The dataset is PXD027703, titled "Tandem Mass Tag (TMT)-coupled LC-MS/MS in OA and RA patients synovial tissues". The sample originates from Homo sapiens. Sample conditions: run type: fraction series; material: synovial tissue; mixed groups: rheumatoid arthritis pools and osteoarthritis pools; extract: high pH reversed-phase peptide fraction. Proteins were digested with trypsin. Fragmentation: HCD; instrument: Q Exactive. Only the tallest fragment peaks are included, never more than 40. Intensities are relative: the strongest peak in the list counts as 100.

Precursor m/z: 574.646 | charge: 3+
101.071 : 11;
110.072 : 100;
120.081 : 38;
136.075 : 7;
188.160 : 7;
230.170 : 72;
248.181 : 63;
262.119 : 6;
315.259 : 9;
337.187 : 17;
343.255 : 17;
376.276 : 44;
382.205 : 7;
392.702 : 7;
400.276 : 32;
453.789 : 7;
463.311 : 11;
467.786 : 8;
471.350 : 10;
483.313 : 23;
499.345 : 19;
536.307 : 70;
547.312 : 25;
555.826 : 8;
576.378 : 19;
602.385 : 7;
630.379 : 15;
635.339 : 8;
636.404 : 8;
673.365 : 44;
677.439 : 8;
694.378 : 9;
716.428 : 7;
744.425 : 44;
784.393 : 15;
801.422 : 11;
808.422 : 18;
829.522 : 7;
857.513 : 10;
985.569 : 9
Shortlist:
  (+229.16)-LGM(+15.99)FNIQHC(+57.02)K(+229.16)	confident
Modifications: a TMT 6/10/11-plex tag on the N-terminus, oxidation on M3, carbamidomethylation on C9 and a TMT 6/10/11-plex tag on K10 | Calculated mass: 1720.9159 Da | Bonds covered: 9 of 9 | Protein's organism: Homo sapiens
Fragment annotation:
Q immonium	101.071
H immonium	110.072
F immonium	120.081
cleaved tag	230.170
internal-FN	262.119
a1	315.259
y3^2	337.187
b1	343.255
y1	376.276
y4-17^2	392.702
b2	400.276
b3-64	483.313
y2	536.307
b3	547.312
b4-64	630.379
y3	673.365
b4	694.378
b5-64	744.425
y4-17	784.393
y4	801.422
b5	808.422
b6-64	857.513
b7-64	985.569